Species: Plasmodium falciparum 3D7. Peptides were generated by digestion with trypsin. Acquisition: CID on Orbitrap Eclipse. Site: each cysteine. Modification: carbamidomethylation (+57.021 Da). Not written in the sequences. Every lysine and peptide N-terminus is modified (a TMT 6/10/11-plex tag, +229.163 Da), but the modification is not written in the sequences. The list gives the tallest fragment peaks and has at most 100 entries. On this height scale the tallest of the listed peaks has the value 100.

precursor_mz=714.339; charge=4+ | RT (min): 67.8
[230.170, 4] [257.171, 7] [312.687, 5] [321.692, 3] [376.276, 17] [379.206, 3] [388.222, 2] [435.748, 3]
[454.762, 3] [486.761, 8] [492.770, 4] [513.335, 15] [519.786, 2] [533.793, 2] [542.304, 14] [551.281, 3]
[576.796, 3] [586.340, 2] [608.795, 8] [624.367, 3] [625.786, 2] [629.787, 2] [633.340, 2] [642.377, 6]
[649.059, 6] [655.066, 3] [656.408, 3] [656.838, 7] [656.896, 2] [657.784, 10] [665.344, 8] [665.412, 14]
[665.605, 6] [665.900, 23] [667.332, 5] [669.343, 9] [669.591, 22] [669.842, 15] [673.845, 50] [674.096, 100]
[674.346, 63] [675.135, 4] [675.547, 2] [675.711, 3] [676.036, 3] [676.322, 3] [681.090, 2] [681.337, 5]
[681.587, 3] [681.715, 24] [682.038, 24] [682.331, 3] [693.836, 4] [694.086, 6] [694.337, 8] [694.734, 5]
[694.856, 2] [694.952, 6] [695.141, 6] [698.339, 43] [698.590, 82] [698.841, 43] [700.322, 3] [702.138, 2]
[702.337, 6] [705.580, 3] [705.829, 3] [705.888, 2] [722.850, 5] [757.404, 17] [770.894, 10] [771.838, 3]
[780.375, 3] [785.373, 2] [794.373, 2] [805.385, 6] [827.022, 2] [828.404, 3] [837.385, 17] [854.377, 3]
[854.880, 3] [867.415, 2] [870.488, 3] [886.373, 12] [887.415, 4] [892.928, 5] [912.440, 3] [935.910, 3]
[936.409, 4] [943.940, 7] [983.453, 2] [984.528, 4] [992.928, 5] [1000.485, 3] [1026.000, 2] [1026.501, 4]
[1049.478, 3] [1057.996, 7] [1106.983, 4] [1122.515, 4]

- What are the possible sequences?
  M(+15.99)RLEQS(+79.97)EDLDNDVNLDEHK
ID confidence: almost certain, 99%

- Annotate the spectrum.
  376.276: y1 +K
513.335: y2 +H
257.171: y2++
642.377: y3 +E
321.692: y3++
757.404: y4 +D
379.206: y4++
870.488: y5 +L
435.748: y5++
984.528: y6 +N
492.770: y6++
542.304: y7++ +V
656.838: y9++ +ND
770.894: y11++ +LD
828.404: y12++ +D
892.928: y13++ +E
388.222: b4++
657.784: b8++
771.838: b10++ +LD
886.373: b12++ +ND
935.910: b13++ +V
992.928: b14++ +N
1049.478: b15++ +L
1106.983: b16++ +D
827.022: b18+++ +EH
624.367: y3-H2O
312.687: y3-H2O++
533.793: y7-NH3++
486.761: b6-H3PO4++
551.281: b7-H3PO4++
608.795: b8-H3PO4++
722.850: b10-H3PO4++
837.385: b12-H3PO4++
943.940: b14-H3PO4++
1000.485: b15-H3PO4++
1057.996: b16-H3PO4++
1122.515: b17-H3PO4++
698.339: p-CH4SO++++
230.170: tag ion
698.590: p-CH4SO++++ isotope
698.841: p-CH4SO++++ 2nd isotope
936.409: b13++ isotope

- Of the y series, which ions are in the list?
  y1, y2, y3, y4, y5, y6, y7, y9, y11, y12 and y13.